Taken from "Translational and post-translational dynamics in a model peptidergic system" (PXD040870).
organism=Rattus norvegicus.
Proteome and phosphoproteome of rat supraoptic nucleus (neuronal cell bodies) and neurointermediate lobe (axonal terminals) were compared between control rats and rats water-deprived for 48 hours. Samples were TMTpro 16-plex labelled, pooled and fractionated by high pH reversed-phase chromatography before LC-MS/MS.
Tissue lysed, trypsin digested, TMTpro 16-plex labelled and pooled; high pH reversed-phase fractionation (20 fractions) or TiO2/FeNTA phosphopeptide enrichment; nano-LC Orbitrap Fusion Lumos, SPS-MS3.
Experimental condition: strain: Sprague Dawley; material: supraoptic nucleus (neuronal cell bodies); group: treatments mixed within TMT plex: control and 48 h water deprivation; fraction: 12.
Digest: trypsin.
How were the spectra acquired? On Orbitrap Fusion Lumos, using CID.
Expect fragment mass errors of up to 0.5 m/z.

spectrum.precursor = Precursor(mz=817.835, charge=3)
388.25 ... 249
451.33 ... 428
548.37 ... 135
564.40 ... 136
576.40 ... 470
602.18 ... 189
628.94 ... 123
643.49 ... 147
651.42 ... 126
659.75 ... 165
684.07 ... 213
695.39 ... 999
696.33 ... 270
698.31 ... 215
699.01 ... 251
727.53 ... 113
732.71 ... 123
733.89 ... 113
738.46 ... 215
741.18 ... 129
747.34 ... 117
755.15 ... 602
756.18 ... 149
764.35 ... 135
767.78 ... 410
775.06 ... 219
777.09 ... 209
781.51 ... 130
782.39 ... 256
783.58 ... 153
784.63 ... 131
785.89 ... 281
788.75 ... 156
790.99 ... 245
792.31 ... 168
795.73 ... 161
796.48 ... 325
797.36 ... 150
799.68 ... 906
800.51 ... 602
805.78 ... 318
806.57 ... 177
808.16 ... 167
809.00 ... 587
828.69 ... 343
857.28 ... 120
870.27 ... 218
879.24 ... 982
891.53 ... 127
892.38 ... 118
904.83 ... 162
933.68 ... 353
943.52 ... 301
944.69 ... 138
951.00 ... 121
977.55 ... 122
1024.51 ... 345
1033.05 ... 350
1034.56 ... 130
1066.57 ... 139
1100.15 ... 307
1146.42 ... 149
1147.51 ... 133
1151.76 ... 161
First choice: (+304.21)-K(+304.21)EATLPFLFTPFK(+304.21)
ID confidence: 95%
Close rivals: none close
Chemical formula: C101[13C]21H190N18[15N]6O27; Bond coverage: 5 of 12; Protein match: GPI ethanolamine phosphate transferase 1 (Pign, A6JST6); Neutral mass: 2450.483 Da; Residues whose order the peaks leave open: K1-L5, P6-L8, P11-F12
Labelled peaks: 451.33 -> y1 | 576.40 -> b5 2+ | 695.39 -> y3 | 696.33 -> y3 13C | 698.31 -> b7 2+ or y9-H2O 2+ | 755.15 -> b8 2+ | 796.48 -> y4 | 797.36 -> y4 13C | 828.69 -> b9 2+ | 879.24 -> b10 2+ | 943.52 -> y5 | 944.69 -> y5 13C | 1151.76 -> b5